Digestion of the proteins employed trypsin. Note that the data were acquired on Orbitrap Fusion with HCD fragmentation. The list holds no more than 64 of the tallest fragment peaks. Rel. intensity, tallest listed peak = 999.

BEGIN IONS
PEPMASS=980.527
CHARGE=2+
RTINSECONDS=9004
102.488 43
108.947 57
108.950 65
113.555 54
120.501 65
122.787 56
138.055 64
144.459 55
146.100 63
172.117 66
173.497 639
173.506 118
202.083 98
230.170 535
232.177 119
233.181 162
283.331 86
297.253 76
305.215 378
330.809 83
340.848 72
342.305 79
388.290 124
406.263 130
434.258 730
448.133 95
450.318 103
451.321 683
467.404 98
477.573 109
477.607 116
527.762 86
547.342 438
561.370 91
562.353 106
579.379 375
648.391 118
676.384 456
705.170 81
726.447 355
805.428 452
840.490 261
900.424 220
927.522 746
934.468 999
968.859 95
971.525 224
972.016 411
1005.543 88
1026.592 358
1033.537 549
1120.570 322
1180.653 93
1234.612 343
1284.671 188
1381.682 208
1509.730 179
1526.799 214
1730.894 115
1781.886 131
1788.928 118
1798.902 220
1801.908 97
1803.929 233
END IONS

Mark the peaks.
451.32 = y1 +K[TMTpro], 579.38 = y2 +Q, 726.45 = y3 +F, 840.49 = y4 +N, 927.52 = y5 +S, 1026.59 = y6 +V, 1284.67 = y8 +EE, 1526.80 = y10 +LE, 434.26 = b1 +[TMTpro]-E, 547.34 = b2 +L, 676.38 = b3 +E, 805.43 = b4 +E, 934.47 = b5 +E, 1033.54 = b6 +V, 1120.57 = b7 +S, 1234.61 = b8 +N, 1381.68 = b9 +F, 1509.73 = b10 +Q, 561.37 = y2-H2O, 562.35 = y2-NH3, 406.26 = a1, 648.39 = a3, 1005.54 = a6, 971.53 = precursor-H2O^2, 972.02 = precursor-NH3^2, 202.08 = internal SN, 305.22 = tag ion

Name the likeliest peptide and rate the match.
1) [TMTpro]-ELEEEVSNFQK[TMTpro] 99%

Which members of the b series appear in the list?
b1, b2, b3, b4, b5, b6, b7, b8, b9 and b10.